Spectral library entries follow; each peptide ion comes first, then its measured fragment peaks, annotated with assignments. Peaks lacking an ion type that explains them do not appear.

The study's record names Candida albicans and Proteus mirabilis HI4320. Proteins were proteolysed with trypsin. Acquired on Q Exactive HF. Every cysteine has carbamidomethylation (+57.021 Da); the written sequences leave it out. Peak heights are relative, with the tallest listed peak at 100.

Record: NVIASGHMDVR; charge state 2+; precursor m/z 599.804
175.119	36	y1
186.124	100	a2
214.119	47	b2
274.187	77	y2
327.202	13	b3
329.182	10	internal IASG
657.316	8	y5
714.332	14	y6
872.407	31	y8
985.481	18	y9
Match confidence: 0.99